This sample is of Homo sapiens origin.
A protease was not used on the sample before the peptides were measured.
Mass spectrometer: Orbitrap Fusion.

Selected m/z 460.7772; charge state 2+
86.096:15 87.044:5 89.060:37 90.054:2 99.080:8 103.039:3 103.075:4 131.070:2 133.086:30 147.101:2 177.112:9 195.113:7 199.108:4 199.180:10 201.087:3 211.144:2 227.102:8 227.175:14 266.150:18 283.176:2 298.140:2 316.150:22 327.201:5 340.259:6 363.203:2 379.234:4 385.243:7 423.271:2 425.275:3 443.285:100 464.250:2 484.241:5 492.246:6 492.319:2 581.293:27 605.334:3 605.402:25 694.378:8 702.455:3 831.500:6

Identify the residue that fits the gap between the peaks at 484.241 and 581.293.
Observed 97.052, residue mass 97.053, matched to proline (P).

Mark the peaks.
90.054 [y1 +A], 316.150 [y3 +PE], 484.241 [y5 +PA], 581.293 [y6 +P], 694.378 [y7 +L], 227.175 [b2 +LL], 340.259 [b3 +L], 605.402 [b6 +PPA], 702.455 [b7 +P], 831.500 [b8 +E], 201.087 [y2-H2O], 298.140 [y3-H2O], 199.180 [a2], 266.150 [internal PPA], 363.203 [internal PPAP], 379.234 [internal LPPA], 492.246 [internal PPAPE], 86.096 [L/I immonium]

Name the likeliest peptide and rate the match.
LLLPPAPEA (prob. 99%)

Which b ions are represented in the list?
b2, b3, b6, b7 and b8.

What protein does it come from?
Protein disulfide isomerase CRELD2 (CRELD2, Q6UXH1), residues 16 to 24.

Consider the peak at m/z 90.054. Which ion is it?
Ion: y1. m/z: 90.054. Corresponds to the last residue (A), charge 1+.